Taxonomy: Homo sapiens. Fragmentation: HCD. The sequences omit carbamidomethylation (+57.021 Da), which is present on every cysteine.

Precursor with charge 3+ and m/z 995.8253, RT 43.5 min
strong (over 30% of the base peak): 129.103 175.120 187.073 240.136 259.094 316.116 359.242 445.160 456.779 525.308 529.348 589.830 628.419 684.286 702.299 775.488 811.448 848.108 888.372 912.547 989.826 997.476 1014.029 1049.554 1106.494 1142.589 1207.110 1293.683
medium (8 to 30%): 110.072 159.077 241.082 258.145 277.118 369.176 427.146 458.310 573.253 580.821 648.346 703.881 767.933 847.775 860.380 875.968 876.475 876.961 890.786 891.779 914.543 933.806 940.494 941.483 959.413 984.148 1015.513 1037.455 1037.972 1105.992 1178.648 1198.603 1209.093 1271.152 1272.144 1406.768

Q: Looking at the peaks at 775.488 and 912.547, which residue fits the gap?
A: Measured gap 137.059 versus residue mass 137.059: a match to histidine (H).

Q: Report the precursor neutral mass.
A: Taking the proton mass 1.00728 off the m/z and then multiplying by 3 gives 2984.454 Da.

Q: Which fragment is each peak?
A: {"175.120": "y1", "359.242": "y3", "458.310": "y4", "529.348": "y5", "628.419": "y6", "775.488": "y7", "912.547": "y8", "456.779": "y8^2", "525.308": "y9^2", "1178.648": "y10", "589.830": "y10^2", "1293.683": "y11", "1406.768": "y12", "703.881": "y12^2", "767.933": "y13^2", "811.448": "y14^2", "875.968": "y15^2", "940.494": "y16^2", "1014.029": "y17^2", "1049.554": "y18^2", "1142.589": "y19^2", "1207.110": "y20^2", "1271.152": "y21^2", "890.786": "y22^3", "933.806": "y23^3", "187.073": "b2", "316.116": "b3", "445.160": "b4", "573.253": "b5", "702.299": "b6", "888.372": "b7", "959.413": "b8", "1106.494": "b9", "1037.455": "b17^2", "1105.992": "b18^2", "580.821": "y10-H2O^2", "1198.603": "y20-NH3^2", "427.146": "b4-H2O", "684.286": "b6-H2O", "159.077": "a2", "860.380": "a7", "989.826": "prec-H2O^3", "240.136": "internal EK-H2O", "241.082": "internal EE-H2O", "258.145": "internal EK", "259.094": "internal EE", "277.118": "internal FE", "110.072": "imm. H", "876.475": "y15^2 isotope"}

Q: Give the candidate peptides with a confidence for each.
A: GEEEKEWAFEESKIDEHHFVAVALR
Match confidence: high, 99%
Other contenders: -